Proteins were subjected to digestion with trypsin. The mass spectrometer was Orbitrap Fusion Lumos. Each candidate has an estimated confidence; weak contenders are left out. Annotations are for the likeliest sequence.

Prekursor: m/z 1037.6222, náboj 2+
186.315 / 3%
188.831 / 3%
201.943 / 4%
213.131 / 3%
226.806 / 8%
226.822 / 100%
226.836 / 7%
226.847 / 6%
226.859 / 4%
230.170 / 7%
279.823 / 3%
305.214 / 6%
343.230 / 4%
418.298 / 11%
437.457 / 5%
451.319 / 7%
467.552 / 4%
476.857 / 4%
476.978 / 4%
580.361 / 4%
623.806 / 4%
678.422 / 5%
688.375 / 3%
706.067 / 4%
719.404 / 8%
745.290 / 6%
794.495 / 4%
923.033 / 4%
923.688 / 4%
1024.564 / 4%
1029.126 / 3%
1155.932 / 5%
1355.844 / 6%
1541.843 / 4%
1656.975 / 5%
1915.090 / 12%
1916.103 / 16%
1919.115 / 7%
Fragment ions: 451.319 [y1]; 580.361 [y2]; 794.495 [y4]; 1355.844 [y6]; 678.422 [y6++]; 418.298 [b1]; 719.404 [b3]; 305.214 [intact tag]
Candidate peptides:
- (tmtpro)-LWDK(tmtpro)ETLEK(tmtpro), probability 99%
Elemental formula: C77[13C]21H159N15[15N]6O26; Precursor mass error: +0.3 ppm; Bonds covered: 5 of 8; Neutral mass: 2073.230 Da; Order taken from the database: W2-D3, K4-E5, T6-L7